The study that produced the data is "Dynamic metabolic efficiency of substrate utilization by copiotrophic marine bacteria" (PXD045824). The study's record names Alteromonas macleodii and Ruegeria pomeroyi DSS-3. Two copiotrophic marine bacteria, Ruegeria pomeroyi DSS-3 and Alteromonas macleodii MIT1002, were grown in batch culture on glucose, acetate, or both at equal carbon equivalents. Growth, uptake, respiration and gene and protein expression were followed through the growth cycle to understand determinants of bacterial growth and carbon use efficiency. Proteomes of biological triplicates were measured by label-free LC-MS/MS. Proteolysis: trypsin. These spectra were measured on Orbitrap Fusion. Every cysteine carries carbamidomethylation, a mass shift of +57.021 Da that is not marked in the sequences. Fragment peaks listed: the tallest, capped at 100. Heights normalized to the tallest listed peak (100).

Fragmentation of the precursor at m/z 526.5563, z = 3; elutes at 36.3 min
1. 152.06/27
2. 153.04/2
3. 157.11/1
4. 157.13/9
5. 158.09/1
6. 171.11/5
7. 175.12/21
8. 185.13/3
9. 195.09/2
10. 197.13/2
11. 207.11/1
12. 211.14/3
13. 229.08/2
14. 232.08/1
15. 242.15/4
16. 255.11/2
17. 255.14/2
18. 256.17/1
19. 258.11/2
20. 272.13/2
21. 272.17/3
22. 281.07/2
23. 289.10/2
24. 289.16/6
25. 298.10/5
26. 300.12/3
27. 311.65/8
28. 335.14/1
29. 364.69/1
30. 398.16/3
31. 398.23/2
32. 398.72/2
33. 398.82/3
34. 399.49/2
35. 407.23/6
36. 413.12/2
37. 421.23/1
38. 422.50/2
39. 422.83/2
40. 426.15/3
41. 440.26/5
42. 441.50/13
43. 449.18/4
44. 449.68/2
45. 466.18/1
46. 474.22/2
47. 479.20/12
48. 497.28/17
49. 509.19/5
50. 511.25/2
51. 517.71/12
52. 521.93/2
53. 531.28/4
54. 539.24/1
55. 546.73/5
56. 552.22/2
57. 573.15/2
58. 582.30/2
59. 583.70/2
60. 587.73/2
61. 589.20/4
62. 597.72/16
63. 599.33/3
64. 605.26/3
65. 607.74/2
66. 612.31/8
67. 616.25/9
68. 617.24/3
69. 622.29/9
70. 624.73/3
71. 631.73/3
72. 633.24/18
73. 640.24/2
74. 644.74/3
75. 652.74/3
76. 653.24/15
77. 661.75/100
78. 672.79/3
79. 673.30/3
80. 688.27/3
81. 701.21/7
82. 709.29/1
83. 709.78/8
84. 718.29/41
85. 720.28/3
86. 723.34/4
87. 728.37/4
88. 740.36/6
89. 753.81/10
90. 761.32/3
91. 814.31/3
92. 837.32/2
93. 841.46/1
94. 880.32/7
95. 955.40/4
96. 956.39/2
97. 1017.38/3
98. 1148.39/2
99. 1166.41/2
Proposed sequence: AALGACHCDMCRR (99%)
Monoisotopic mass: 1576.6479 Da | Mass error: -0.6 ppm | Share of listed intensity explained: 62% | Bond coverage: 9 of 12 | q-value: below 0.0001 | Order not fixed by the main ion series: C8-D9, M10-R12
Labelled peaks: 157.11 [y1-18], 157.13 [internal-AL-28], 158.09 [y1-17], 171.11 [internal-LG], 175.12 [y1], 185.13 [internal-AL], 242.15 [internal-ALG], 256.17 [b3], 289.10 [internal-GAC], 298.10 [internal-CH], 311.65 [y4(2+)], 413.12 [internal-HCD], 426.15 [internal-GACH], 441.50 [y10(3+)], 449.18 [y6(2+)], 474.22 [y3-17], 479.20 [y11(3+)], 509.19 [y7-17(2+)], 517.71 [y7(2+)], 589.20 [y8-17(2+)], 597.72 [y8(2+)], 605.26 [y4-17], 622.29 [y4], 624.73 [y9-17(2+)], 633.24 [y9(2+)], 652.74 [y10-18(2+)], 653.24 [y10-17(2+)], 661.75 [y10(2+)], 709.29 [y11-18(2+)], 709.78 [y11-17(2+)], 718.29 [y11(2+)], 720.28 [y5-17], 753.81 [y12(2+)], 880.32 [y6-17], 1017.38 [y7-17]